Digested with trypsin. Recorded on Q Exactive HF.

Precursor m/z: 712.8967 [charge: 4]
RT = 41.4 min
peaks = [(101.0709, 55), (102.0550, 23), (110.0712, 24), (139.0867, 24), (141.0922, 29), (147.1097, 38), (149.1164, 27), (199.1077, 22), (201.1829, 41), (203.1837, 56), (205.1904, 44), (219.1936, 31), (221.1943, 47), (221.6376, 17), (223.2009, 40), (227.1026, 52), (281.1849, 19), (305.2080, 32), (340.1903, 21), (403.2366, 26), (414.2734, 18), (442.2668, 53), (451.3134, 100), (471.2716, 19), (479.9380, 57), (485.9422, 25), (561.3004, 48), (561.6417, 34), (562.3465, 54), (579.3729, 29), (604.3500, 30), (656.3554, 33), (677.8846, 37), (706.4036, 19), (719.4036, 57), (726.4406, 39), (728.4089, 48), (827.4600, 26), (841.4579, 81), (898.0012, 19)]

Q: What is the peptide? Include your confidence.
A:
- [iTRAQ8plex]-HFGK[iTRAQ8plex]EFTPELQAEFQK[iTRAQ8plex] - 99%

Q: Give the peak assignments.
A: 101.0709 = immonium Q, 102.0550 = immonium E, 110.0712 = immonium H, 199.1077 = TP internal, 221.6376 = b1++, 227.1026 = PE internal, 305.2080 = whole tag, 403.2366 = b5+++, 414.2734 = a1, 442.2668 = b1, 451.3134 = y1, 485.9422 = b7+++, 561.3004 = b9+++, 562.3465 = y2-NH3, 579.3729 = y2, 604.3500 = b5++, 677.8846 = b6++, 719.4036 = b7-H2O++, 726.4406 = y3, 728.4089 = b7++, 841.4579 = b9++, 898.0012 = b10++

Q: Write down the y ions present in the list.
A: y1, y2 and y3.

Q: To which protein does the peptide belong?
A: Hemoglobin subunit beta-C (HBBC, P02078), residues 113 to 128 (shared; other genes: 1).

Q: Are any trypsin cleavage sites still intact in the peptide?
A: The count is 1, after K4.

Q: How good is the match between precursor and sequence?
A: -3.9 ppm, based on a calculated m/z of 712.8995.